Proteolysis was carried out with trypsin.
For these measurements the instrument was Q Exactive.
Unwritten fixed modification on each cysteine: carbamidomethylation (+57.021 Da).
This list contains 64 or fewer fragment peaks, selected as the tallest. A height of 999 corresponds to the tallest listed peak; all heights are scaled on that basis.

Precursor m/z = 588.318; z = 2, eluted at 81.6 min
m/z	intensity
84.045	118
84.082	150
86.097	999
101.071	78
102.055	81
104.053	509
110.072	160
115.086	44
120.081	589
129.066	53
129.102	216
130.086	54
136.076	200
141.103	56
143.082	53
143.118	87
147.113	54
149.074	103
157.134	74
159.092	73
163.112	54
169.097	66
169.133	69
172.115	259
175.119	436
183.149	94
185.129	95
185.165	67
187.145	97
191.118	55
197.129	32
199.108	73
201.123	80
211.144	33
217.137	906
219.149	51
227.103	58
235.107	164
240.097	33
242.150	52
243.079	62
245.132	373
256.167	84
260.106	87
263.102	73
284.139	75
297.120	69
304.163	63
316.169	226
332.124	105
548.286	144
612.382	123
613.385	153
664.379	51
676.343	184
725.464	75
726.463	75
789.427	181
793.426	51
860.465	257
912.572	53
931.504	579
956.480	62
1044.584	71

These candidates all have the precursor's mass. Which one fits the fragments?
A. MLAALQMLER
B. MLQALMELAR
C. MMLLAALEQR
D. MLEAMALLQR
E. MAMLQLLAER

A, sequence MLAALQMLER.

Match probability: 99%
Peaks accounted for:
* 84.045 = Imm-E-H2O
* 86.097 = Imm-L/I
* 101.071 = Imm-Q
* 102.055 = Imm-E
* 104.053 = Imm-M
* 115.086 = internal AA-CO
* 143.082 = internal AA
* 157.134 = internal LA-CO
* 175.119 = y1
* 185.129 = internal LA
* 217.137 = a2
* 242.150 = internal LQ
* 245.132 = b2
* 256.167 = internal LAA
* 260.106 = internal QM
* 304.163 = y2
* 316.169 = b3
* 548.286 = y4
* 676.343 = y5
* 789.427 = y6
* 860.465 = y7
* 931.504 = y8
* 1044.584 = y9